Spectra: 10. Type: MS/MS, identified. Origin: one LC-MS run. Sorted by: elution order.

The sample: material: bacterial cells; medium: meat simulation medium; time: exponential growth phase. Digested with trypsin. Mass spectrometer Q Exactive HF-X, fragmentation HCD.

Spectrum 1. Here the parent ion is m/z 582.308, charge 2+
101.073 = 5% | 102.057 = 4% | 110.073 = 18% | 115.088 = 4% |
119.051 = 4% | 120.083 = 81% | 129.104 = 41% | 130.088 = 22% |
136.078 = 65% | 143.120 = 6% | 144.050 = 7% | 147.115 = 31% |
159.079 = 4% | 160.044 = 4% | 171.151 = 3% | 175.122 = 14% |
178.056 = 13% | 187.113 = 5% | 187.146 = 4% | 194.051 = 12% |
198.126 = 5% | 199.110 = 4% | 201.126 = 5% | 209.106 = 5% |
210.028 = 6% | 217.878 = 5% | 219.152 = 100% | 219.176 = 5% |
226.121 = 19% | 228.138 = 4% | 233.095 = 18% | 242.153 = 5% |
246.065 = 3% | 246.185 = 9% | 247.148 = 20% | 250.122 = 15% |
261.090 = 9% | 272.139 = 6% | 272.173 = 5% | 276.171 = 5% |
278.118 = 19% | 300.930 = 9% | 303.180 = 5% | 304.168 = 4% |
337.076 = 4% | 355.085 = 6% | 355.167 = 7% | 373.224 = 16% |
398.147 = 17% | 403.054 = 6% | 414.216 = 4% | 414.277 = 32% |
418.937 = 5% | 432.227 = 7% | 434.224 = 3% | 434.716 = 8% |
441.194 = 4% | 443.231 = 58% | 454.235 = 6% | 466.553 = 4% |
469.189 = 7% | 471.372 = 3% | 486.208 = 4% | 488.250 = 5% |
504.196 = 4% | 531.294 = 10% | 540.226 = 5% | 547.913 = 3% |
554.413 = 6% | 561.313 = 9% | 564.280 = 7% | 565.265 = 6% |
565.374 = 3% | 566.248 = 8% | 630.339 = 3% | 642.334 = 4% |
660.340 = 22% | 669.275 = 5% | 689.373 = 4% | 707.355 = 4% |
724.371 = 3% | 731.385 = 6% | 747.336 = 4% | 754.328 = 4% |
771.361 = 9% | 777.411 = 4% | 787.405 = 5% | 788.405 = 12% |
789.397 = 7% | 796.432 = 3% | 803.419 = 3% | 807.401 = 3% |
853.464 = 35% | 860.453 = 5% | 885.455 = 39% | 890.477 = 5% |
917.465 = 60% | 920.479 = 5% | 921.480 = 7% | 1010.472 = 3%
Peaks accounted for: y1 at 147.115, y2 at 246.185, y4 at 414.277, y5 at 561.313, y6 at 689.373, y7 at 803.419, y9 at 917.465, b2 at 247.148, b3 at 304.168, y1-18 at 129.104, y1-17 at 130.088, y9-64 at 853.464, a2 at 219.152, imm. Q at 101.073, imm. F at 120.083
ID: FVGGNQM(+15.99)PAVK
Reliability: firm, 99%
Close rivals: n/a
Modified residues: oxidation on M7
Calculated mass: 1162.5805 Da
Matched intensity: 39%
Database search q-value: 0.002
Likely interfering peptide: YNPQEVEAGR, 2+, precursor 581.79. Ions: y1 at 175.122, b2 at 278.118, y3 at 303.180, y4 at 432.227, y5 at 531.294, y6 at 660.340, y7 at 788.405, y8 at 885.455

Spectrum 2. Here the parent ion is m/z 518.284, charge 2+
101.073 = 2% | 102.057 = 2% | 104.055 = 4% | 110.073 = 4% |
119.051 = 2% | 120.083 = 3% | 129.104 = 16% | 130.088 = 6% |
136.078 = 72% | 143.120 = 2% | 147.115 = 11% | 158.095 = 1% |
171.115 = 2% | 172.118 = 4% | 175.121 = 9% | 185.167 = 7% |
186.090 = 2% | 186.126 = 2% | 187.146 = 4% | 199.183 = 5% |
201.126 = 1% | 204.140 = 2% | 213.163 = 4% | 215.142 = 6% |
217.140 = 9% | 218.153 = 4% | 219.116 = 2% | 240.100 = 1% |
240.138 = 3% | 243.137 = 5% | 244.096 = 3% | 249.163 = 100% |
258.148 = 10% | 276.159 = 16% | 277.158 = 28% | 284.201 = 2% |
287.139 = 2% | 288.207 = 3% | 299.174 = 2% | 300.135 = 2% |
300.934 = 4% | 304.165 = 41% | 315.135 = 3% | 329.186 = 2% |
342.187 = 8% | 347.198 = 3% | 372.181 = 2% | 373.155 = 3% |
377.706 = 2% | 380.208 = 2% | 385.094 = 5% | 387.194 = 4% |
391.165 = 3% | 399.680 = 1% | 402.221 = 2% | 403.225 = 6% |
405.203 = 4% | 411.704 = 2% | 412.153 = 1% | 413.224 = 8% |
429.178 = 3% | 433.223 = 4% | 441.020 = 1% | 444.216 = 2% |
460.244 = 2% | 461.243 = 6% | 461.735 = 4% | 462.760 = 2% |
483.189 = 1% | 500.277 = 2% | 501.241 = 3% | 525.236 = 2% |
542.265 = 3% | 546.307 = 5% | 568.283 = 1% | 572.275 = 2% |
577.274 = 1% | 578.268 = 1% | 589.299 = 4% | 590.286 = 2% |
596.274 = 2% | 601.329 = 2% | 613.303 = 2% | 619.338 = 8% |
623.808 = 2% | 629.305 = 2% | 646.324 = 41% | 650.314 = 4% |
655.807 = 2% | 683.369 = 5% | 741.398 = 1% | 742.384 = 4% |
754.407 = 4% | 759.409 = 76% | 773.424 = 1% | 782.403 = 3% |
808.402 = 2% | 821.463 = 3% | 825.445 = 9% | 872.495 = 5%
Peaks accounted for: y1 at 147.115, y2 at 218.153, y3 at 347.198, y4 at 461.243, y5 at 589.299, y6 at 646.324, y7 at 759.409, y7^2 at 380.208, y8 at 872.495, b2 at 277.158, y1-18 at 129.104, y1-17 at 130.088, y2-17 at 201.126, y3-18 at 329.186, y4-17 at 444.216, y5-17 at 572.275, y7-18 at 741.398, y7-17 at 742.384, a2 at 249.163, internal IG-28 at 143.120, internal GQ-28 at 158.095, internal IG at 171.115, internal GQ at 186.090, internal NE at 244.096, internal IIG at 284.201, internal IGQ at 299.174, internal GQN at 300.135, internal NEA at 315.135, internal GQNE at 429.178, imm. Q at 101.073, imm. E at 102.057, imm. Y at 136.078
ID: YIIGQNEAK
Reliability: firm, 99%
Close rivals: n/a
Modified residues: none
Calculated mass: 1034.5397 Da
Matched intensity: 59%
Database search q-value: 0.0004
Species: Carnobacterium divergens

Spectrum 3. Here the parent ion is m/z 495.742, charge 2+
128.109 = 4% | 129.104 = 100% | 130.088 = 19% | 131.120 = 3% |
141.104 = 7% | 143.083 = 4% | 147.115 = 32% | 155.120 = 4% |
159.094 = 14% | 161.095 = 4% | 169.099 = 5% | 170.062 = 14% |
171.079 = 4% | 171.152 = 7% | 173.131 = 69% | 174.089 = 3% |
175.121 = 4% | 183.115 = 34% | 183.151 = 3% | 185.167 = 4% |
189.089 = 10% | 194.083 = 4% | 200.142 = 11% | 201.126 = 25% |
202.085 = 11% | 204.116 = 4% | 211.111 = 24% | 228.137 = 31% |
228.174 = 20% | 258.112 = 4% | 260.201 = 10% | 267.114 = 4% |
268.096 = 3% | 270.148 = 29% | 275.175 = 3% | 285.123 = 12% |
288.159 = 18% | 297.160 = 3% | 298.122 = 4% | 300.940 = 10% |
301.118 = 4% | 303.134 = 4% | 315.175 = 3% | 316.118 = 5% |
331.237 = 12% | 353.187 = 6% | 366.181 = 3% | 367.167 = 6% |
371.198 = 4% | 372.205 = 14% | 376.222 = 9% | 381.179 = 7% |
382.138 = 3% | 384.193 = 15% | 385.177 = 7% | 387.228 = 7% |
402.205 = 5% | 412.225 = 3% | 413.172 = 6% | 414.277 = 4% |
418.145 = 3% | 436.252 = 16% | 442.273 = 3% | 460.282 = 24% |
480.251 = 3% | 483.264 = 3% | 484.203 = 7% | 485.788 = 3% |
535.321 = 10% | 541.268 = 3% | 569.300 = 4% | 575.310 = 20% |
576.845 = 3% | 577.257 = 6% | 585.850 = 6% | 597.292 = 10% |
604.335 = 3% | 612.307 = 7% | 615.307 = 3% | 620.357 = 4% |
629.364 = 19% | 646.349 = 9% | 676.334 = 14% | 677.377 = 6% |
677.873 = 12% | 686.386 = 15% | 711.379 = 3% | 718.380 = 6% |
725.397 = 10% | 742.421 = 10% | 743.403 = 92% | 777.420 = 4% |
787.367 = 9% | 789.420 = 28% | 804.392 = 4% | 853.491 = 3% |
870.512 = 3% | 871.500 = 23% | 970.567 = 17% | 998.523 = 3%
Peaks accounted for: y1 at 175.121, y5 at 577.257, y6 at 676.334, y7 at 804.392, y7-17 at 787.367, b2-17 at 298.122, imm. W at 159.094
ID: WQVTGEDR
Reliability: good, 90%
Close rivals: n/a
Modified residues: none
Calculated mass: 989.4567 Da
Matched intensity: 5%
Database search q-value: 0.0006

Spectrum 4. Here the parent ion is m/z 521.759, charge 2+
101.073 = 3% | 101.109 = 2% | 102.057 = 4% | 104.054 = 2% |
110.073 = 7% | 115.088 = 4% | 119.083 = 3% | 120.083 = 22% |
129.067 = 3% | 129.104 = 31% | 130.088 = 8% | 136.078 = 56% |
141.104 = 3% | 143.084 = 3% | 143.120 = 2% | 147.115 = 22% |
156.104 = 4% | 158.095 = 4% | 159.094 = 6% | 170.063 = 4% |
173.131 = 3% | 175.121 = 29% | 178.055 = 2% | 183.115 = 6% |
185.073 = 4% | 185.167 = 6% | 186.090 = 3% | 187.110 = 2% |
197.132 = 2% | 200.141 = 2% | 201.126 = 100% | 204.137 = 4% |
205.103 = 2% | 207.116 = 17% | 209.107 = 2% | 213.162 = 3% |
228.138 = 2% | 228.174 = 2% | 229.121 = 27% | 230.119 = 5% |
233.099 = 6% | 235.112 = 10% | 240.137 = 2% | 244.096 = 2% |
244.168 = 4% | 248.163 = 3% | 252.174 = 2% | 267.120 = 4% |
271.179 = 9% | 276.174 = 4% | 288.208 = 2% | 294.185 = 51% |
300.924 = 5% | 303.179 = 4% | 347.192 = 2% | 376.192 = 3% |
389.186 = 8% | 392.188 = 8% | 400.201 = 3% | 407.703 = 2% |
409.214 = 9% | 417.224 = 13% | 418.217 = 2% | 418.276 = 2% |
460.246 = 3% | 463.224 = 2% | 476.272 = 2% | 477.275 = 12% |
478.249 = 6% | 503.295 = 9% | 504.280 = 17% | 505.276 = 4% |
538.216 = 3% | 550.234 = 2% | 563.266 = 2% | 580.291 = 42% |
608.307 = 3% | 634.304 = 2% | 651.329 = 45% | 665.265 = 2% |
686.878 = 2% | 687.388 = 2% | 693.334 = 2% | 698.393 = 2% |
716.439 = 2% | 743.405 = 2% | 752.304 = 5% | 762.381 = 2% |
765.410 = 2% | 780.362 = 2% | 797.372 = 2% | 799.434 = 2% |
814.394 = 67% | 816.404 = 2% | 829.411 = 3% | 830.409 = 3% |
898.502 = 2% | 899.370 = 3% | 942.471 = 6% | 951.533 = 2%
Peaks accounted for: y1 at 175.121, y3 at 303.179, y4 at 417.224, y5 at 580.291, y6 at 651.329, y7 at 814.394, y7^2 at 407.703, b2 at 229.121, b3 at 392.188, b4 at 463.224, y1-17 at 158.095, y4-17 at 400.201, y5-17 at 563.266, y6-17 at 634.304, y7-17 at 797.372, a2 at 201.126, internal GA-28 at 101.073, internal GA at 129.067, internal YA-28 at 207.116, internal YA at 235.112, imm. Y at 136.078
ID: DIYAYNGAR
Reliability: firm, 99%
Close rivals: n/a
Modified residues: none
Calculated mass: 1041.4880 Da
Matched intensity: 52%
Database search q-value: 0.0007
Likely interfering peptide: AAFSDMEDR, 2+, precursor 521.23. Ions: b2 at 143.084, y4 at 550.234, y5 at 665.265, b7 at 752.304, y7 at 899.370

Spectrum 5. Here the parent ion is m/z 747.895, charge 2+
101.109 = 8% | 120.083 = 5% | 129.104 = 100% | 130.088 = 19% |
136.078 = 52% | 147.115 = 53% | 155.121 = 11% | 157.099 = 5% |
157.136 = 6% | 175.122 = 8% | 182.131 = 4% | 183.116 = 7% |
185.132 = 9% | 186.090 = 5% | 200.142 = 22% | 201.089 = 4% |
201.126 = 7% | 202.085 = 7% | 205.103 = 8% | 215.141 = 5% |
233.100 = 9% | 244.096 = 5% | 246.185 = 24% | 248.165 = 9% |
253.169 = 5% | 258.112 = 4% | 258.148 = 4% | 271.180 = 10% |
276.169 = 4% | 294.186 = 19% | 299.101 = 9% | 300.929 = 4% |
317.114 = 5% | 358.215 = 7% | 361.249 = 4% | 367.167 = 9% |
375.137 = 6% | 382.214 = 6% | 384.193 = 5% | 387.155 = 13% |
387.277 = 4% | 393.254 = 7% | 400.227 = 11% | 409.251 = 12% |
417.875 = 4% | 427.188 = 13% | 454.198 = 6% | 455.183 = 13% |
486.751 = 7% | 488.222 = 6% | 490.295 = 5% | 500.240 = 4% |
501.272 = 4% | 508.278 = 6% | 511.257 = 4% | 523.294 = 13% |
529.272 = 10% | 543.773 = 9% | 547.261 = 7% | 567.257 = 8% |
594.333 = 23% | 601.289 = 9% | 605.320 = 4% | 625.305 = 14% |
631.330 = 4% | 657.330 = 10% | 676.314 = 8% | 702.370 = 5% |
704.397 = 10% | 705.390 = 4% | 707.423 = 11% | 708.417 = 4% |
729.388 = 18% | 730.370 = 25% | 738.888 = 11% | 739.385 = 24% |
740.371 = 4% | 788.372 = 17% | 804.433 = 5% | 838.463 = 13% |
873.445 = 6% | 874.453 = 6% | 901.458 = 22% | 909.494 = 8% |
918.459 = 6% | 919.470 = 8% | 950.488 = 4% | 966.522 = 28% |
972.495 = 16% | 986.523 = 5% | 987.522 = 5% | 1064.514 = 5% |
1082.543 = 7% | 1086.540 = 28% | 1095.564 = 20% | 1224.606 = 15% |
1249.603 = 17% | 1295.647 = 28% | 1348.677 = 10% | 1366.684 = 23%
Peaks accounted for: y1 at 147.115, y2 at 246.185, y3 at 409.251, y4 at 523.294, y5 at 594.333, y6 at 707.423, y7 at 838.463, y8 at 909.494, y9 at 966.522, y10 at 1095.564, y11 at 1224.606, y12 at 1295.647, y13 at 1366.684, b2 at 200.142, b3 at 271.180, b4 at 400.227, b5 at 529.272, b7 at 657.330, b8 at 788.372, b9 at 901.458, b10 at 972.495, b10^2 at 486.751, b11 at 1086.540, b11^2 at 543.773, b12 at 1249.603, b12^2 at 625.305, b13 at 1348.677, y1-18 at 129.104, y1-17 at 130.088, b2-18 at 182.131, b2-17 at 183.116, b3-18 at 253.169, b4-18 at 382.214, b5-18 at 511.257, a1 at 101.109, a5 at 501.272, precursor-18^2 at 738.888, precursor-17^2 at 739.385, internal IA-28 at 157.136, internal IA at 185.132, internal AN at 186.090, internal AE at 201.089, internal EGA at 258.112, internal AEEG at 387.155, imm. Y at 136.078
ID: KAAEEGAMIANYVK
Reliability: firm, 99%
Close rivals: n/a
Modified residues: none
Calculated mass: 1493.7548 Da
Matched intensity: 66%
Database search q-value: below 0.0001

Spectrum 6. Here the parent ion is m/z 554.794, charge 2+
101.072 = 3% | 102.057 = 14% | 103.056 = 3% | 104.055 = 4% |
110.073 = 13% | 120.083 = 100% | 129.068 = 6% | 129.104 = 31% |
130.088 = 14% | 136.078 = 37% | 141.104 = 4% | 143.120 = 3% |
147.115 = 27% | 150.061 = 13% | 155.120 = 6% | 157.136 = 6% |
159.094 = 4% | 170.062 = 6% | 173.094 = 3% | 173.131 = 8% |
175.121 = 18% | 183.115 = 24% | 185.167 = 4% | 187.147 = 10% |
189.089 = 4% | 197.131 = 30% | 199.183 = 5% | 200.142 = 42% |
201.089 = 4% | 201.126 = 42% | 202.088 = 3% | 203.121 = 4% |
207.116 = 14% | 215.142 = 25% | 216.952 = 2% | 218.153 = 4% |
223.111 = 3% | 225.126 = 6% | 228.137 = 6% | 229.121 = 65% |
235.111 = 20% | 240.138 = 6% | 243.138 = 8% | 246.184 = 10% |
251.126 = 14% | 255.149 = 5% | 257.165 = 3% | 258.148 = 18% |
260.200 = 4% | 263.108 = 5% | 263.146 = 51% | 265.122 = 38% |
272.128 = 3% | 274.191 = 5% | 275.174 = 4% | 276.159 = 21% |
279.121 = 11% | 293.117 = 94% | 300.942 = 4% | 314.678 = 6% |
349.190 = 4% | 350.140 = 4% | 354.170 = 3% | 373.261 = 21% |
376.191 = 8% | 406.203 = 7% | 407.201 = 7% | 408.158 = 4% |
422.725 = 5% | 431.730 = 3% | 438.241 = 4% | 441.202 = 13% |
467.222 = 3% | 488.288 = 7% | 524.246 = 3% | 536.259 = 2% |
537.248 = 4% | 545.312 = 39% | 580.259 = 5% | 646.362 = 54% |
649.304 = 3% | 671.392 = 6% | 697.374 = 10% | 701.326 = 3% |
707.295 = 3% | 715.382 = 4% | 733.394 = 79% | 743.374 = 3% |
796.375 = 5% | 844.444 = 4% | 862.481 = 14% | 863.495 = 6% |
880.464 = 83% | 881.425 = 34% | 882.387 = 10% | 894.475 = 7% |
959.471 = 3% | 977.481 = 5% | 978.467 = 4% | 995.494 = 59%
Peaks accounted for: y1 at 175.121, y2 at 274.191, y3 at 373.261, y4 at 488.288, y5 at 545.312, y6 at 646.362, y7 at 733.394, y8 at 880.464, y9 at 995.494, b2 at 229.121, b3 at 376.191, y2-17 at 257.165, y6-18^2 at 314.678, y7-18 at 715.382, y8-18^2 at 431.730, y9-18 at 977.481, y9-17 at 978.467, a2 at 201.126, internal ST at 189.089, internal FS-28 at 207.116, internal FS at 235.111, internal DF at 263.108, internal GDV at 272.128, internal DFS at 350.140, imm. F at 120.083
ID: IDFSTGDVVR
Reliability: firm, 99%
Close rivals: n/a
Modified residues: none
Calculated mass: 1107.5560 Da
Matched intensity: 44%
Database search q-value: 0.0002
Species: Carnobacterium divergens

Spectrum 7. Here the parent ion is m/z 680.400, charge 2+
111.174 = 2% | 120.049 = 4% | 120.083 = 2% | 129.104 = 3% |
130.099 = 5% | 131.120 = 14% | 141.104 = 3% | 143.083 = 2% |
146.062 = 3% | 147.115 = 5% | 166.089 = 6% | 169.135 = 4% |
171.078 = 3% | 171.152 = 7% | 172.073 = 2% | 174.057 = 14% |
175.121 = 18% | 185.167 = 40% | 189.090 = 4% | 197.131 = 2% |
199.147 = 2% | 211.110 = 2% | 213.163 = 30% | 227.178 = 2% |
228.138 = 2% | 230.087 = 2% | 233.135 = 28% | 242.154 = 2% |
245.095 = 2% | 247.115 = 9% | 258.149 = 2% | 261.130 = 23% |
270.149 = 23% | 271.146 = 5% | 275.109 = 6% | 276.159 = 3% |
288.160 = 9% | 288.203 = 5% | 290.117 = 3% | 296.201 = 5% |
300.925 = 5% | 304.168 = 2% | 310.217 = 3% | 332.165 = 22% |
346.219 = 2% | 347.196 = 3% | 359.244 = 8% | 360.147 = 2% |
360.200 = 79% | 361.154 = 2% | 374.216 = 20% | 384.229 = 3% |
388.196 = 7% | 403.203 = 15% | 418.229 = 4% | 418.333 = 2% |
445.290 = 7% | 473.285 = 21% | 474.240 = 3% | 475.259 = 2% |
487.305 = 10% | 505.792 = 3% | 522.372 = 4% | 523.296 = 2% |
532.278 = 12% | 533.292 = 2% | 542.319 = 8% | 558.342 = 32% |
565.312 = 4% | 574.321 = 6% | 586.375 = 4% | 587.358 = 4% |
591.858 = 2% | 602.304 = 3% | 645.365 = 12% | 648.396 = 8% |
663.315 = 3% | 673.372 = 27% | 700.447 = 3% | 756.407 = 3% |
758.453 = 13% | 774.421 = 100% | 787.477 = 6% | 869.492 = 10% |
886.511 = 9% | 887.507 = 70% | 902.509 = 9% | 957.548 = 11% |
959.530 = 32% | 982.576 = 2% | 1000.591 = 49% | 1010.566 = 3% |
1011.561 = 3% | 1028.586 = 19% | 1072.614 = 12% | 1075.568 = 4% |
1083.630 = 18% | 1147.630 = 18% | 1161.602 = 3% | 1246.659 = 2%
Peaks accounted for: y1 at 175.121, y2 at 288.203, y3 at 359.244, y4 at 487.305, y5 at 558.342, y6 at 673.372, y7 at 774.421, y8 at 887.507, y9 at 1000.591, y10 at 1147.630, y10^2 at 574.321, b2 at 213.163, b3 at 360.200, b4 at 473.285, b5 at 586.375, y7-18 at 756.407, y8-18 at 869.492, y9-18 at 982.576, y10-64 at 1083.630, y10-64^2 at 542.319, y10-18^2 at 565.312, b3-64 at 296.201, b5-64 at 522.372, a2 at 185.167, a4 at 445.290, precursor-64^2 at 648.396, internal LL at 227.178, internal M(+15.99)L-28 at 233.135, internal VM(+15.99) at 247.115, internal M(+15.99)L at 261.130, internal M(+15.99)LL at 374.216, internal AQAI at 384.229
ID: LVM(+15.99)LLTDAQAIR
Reliability: firm, 99%
Close rivals: n/a
Modified residues: oxidation on M3
Calculated mass: 1358.7592 Da
Matched intensity: 63%
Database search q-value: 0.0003
Species: Carnobacterium divergens

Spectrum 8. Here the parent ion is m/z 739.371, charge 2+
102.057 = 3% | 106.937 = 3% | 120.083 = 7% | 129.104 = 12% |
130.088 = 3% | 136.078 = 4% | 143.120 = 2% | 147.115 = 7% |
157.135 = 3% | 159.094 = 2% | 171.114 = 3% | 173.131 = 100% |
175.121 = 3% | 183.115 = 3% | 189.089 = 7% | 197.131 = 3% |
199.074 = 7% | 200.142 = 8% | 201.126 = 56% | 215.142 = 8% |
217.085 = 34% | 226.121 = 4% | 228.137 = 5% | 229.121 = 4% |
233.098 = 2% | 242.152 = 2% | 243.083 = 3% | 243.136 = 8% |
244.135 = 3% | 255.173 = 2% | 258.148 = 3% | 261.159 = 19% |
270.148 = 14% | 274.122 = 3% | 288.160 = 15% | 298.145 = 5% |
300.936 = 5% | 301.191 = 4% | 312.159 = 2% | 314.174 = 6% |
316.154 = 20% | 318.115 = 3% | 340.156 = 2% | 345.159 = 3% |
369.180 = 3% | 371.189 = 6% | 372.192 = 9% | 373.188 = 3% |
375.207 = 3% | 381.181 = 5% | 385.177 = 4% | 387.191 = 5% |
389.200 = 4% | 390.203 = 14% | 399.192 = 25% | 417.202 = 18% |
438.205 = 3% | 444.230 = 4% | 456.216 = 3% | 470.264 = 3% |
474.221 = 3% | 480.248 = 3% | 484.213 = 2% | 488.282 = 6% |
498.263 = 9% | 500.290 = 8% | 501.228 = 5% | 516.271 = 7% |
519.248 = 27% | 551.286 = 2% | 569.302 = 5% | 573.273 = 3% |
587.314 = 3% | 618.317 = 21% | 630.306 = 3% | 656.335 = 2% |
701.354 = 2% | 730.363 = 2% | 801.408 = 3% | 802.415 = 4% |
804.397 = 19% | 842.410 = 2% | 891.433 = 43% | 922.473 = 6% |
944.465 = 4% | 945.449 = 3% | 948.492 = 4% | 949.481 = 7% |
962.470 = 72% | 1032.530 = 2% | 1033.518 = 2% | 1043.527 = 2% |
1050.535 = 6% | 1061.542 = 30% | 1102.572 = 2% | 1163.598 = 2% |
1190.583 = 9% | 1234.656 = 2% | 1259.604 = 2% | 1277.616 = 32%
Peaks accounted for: y1 at 147.115, y2 at 261.159, y3 at 390.203, y4 at 519.248, y5 at 618.317, y6 at 804.397, y7 at 891.433, y8 at 962.470, y9 at 1061.542, y10 at 1190.583, y11 at 1277.616, b2 at 201.126, b3 at 288.160, b4 at 417.202, b5 at 516.271, b6 at 587.314, y1-18 at 129.104, y1-17 at 130.088, y2-17 at 244.135, y3-18 at 372.192, y8-18 at 944.465, y8-17 at 945.449, y9-18 at 1043.527, y11-18 at 1259.604, y11-18^2 at 630.306, b2-18 at 183.115, b3-18 at 270.148, b4-18 at 399.192, b5-18 at 498.263, b6-18 at 569.302, b7-18 at 656.335, b8-18 at 842.410, a2 at 173.131, precursor-18^2 at 730.363, internal VA-28 at 143.120, internal VA at 171.114, internal SE-28 at 189.089, internal SE-18 at 199.074, internal SE at 217.085, internal EV at 229.121, internal VAS at 258.148, internal SW at 274.122, internal SEV-18 at 298.145, internal SEV at 316.154, internal ASW at 345.159, internal SEVA at 387.191, internal VASW at 444.230, imm. E at 102.057, imm. W at 159.094
ID: SLSEVASWVEENK
Reliability: firm, 99%
Close rivals: n/a
Modified residues: none
Calculated mass: 1476.7096 Da
Matched intensity: 77%
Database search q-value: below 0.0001
Species: Carnobacterium divergens

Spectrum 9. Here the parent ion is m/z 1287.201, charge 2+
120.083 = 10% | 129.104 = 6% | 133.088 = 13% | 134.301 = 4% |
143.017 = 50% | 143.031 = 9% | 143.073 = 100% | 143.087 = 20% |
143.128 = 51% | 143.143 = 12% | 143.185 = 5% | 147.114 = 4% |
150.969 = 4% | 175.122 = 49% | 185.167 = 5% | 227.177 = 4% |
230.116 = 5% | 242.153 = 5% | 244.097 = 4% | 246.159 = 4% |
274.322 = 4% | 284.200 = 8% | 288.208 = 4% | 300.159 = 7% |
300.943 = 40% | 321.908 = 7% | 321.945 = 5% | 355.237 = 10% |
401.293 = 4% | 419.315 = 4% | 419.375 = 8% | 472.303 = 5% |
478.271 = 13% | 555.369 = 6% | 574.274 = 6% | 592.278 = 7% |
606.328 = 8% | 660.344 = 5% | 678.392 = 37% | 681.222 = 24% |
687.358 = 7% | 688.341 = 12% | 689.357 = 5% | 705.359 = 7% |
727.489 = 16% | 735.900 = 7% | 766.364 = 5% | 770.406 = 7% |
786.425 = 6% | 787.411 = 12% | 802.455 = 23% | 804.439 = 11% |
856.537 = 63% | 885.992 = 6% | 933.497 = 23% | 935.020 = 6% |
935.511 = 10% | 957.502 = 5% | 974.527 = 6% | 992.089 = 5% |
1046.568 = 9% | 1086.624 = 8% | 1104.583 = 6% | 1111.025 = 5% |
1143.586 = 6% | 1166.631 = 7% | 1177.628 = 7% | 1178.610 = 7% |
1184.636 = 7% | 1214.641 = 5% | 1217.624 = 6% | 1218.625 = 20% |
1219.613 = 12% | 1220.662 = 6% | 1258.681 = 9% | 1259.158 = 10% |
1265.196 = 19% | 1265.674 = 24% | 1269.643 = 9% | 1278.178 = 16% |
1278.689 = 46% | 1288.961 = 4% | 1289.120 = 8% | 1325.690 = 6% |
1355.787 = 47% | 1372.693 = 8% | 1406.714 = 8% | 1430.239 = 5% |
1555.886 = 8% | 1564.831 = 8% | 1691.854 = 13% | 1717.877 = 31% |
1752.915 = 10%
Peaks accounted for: y1 at 175.122, y2 at 288.208, y3 at 401.293, y6 at 727.489, y7 at 856.537, y11 at 1355.787, y11^2 at 678.392, y12^2 at 735.900, y16^2 at 935.020, b6 at 592.278, b7 at 705.359, b8 at 804.439, b10 at 974.527, b12 at 1218.625, b16 at 1717.877, b21^2 at 1143.586, y15-17 at 1752.915, y21-17^2 at 1214.641, b6-18 at 574.274, b7-18 at 687.358, b7-17 at 688.341, b8-18 at 786.425, b8-17 at 787.411, b10-17 at 957.502, precursor-18^2 at 1278.178, precursor-17^2 at 1278.689, internal GIE at 300.159, imm. F at 120.083
ID: AGNTTFIVGIEDERVDEVLNLIR
Reliability: firm, 99%
Close rivals: n/a
Modified residues: none
Calculated mass: 2572.3497 Da
Matched intensity: 38%
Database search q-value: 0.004
Species: Carnobacterium divergens

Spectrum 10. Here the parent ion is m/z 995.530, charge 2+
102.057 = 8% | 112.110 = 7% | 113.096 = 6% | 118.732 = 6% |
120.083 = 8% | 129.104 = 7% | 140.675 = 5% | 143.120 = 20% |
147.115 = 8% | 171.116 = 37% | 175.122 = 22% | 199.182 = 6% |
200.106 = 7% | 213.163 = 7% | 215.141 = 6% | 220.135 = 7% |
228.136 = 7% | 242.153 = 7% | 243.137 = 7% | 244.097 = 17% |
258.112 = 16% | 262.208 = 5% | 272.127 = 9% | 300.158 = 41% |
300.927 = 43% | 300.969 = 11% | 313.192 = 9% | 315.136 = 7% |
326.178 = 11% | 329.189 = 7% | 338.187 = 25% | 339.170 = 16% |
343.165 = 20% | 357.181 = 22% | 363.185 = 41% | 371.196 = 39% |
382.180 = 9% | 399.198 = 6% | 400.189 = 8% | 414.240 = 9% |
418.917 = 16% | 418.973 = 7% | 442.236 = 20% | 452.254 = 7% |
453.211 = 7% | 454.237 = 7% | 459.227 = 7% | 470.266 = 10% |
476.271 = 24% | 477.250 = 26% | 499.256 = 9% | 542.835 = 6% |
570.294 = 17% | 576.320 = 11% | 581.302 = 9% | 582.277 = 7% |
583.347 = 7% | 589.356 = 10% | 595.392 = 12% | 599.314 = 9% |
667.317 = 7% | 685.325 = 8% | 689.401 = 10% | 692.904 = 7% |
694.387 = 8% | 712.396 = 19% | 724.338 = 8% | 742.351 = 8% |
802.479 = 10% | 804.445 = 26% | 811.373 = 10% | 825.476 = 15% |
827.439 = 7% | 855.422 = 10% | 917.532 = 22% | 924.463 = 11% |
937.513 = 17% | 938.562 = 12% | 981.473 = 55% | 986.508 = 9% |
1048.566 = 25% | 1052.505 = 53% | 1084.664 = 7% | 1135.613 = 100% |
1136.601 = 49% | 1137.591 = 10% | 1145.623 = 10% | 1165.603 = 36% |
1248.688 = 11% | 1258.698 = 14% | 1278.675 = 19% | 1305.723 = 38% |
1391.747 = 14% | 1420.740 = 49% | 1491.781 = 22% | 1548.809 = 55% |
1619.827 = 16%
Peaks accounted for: y1 at 175.122, y3 at 363.185, y4 at 476.271, y5 at 589.356, y7 at 804.445, y8 at 917.532, y9 at 1048.566, y10 at 1135.613, y11 at 1248.688, y12 at 1305.723, y13 at 1420.740, y14 at 1491.781, y15 at 1548.809, y16 at 1619.827, b2 at 171.116, b3 at 300.158, b4 at 371.196, b5 at 442.236, b6 at 499.256, b7 at 570.294, b8 at 685.325, b9 at 742.351, b10 at 855.422, b8-18 at 667.317, b9-18 at 724.338, b11-18 at 924.463, a2 at 143.120, a5 at 414.240, a10 at 827.439, precursor-18^2 at 986.508, internal AAG at 200.106, internal TL at 215.141, internal IN at 228.136, internal GAD at 244.097, internal EAA at 272.127, internal AGAD at 315.136, imm. E at 102.057
ID: AVEAAGADGISMINTLLGMR
Reliability: good, 90%
Close rivals: n/a
Modified residues: none
Calculated mass: 1989.0023 Da
Matched intensity: 49%
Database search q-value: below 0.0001
Species: Carnobacterium divergens
Likely interfering peptide: EQVIELLIAGIQTEDYR, 2+, precursor 995.54. Ions: b2 at 258.112, y2 at 338.187, b3 at 357.181, y3 at 453.211, b4 at 470.266, b5 at 599.314, b6 at 712.396, b7 at 825.476, b8 at 938.562, y8 at 981.473, y9 at 1052.505, y10 at 1165.603, y11 at 1278.675